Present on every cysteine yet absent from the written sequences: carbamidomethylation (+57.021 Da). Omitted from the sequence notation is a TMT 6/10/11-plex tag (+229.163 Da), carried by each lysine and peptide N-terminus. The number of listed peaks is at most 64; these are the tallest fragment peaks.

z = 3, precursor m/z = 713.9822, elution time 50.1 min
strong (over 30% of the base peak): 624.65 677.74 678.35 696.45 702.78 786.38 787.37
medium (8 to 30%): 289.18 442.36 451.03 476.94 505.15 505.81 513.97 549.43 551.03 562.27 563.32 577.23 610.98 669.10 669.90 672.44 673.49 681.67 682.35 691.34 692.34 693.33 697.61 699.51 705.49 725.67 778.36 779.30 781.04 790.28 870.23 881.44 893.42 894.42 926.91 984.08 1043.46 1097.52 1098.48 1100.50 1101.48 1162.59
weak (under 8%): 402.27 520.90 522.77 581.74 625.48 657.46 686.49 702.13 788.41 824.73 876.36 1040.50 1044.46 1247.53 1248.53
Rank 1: PTDENPCGFDSECLNR
Est. probability: 99%
Precursor mass error: +2.2 ppm; Explained intensity: 41%; Bond coverage: 10 of 15; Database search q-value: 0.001; From protein: Histone-lysine N-methyltransferase NSD2 (NSD2, O96028); Position in protein: 1020-1035; Measured neutral mass: 2138.925 Da; Residues the ladder does not order: P1-E4, P6-C7, N15-R16
Peak labels:
- 289.18: y2
- 402.27: y3
- 520.90: y8 2+
- 549.43: y9 2+
- 551.03: b8 2+
- 562.27: y4
- 563.32: y4 isotope
- 624.65: b9 2+
- 672.44: b4
- 677.74: y11 2+
- 681.67: b10 2+
- 691.34: y5
- 725.67: b11 2+ or y12-H2O 2+
- 778.36: y6
- 781.04: b12-H2O 2+
- 786.38: b5
- 876.36: y7-NH3
- 893.42: y7
- 894.42: y7 isotope
- 1040.50: y8
- 1043.46: b7
- 1044.46: b7 isotope
- 1097.52: y9
- 1100.50: b8
- 1247.53: b9

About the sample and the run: The specimen is from Homo sapiens. The sample: run type: fraction series; strain: Jurkat; material: cells; health: T-cell acute lymphoblastic leukemia cell line; time: 4 hours; tmt channels: vehicle (DMSO) x3, ALV1 1 µM, ALV2 1 µM; fraction: 2. For digestion, trypsin was used. Spectra from Orbitrap Fusion Lumos, fragmentation method CID. Fragment tolerance: 0.5 m/z.